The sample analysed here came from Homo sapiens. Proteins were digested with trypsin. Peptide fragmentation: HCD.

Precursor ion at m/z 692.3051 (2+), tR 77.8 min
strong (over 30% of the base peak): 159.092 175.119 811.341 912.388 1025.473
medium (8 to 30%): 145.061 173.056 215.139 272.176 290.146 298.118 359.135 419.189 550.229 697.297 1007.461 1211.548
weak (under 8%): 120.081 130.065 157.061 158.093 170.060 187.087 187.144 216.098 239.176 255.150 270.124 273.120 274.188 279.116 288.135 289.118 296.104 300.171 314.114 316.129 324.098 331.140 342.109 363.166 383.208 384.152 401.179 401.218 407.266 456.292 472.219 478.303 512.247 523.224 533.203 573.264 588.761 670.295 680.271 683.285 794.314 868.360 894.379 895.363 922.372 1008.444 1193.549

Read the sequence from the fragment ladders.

The precursor at m/z 692.3051 with charge 2+ has a neutral mass of 1382.596 Da.

y series read C-terminus first; origin at water plus a proton (19.018):
y1 175.119: +156.101 = R
y2 290.146: +115.027 = D
y3 419.189: +129.043 = E
y4 550.229: +131.040 = M
y5 697.297: +147.068 = F
y6 811.341: +114.044 = N
y7 912.388: +101.047 = T
y8 1025.473: +113.085 = L/I
y9 1211.548: +186.075 = W
From the end of the y ladder to the whole peptide (MH+): 172.05 = a gap consistent with D + G

b series, reading in from the N-terminus, initial value a proton (1.007):
b? 173.056: +172.049 = a gap consistent with D + G
b? 359.135: +186.079 = W
b? 472.219: +113.084 = L/I
b? 573.264: +101.045 = T

Sequence with mass gaps: {172.049}WLTNFMEDR. Mass does not tell L from I, so L stands for either.

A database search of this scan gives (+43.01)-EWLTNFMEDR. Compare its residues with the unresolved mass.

(+43.01)-E weighs 172.048, for the gap of 172.049.
Total: 1382.593 Da calculated, 1382.596 Da from the precursor.

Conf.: almost certain
Marked peaks: Imm-F at 120.081; a1 at 145.061; y1-NH3 at 158.093; Imm-W at 159.092; b1 at 173.056; y1 at 175.119; LT-CO internal at 187.144; LT internal at 215.139; TN internal at 216.098; WL-CO internal at 272.176; y2-NH3 at 273.120; FM internal at 279.116; y2 at 290.146; WL internal at 300.171; a2 at 331.140; b2 at 359.135; TNF internal at 363.166; WLT-H2O internal at 383.208; y3-H2O at 401.179; WLT internal at 401.218; y3 at 419.189; b3 at 472.219; y4-NH3 at 533.203; y4 at 550.229; b4 at 573.264; y5-NH3 at 680.271; y5 at 697.297; y6-NH3 at 794.314; y6 at 811.341; y7-H2O at 894.379; y7-NH3 at 895.363; y7 at 912.388; y8-H2O at 1007.461; y8-NH3 at 1008.444; y8 at 1025.473; y9-H2O at 1193.549; y9 at 1211.548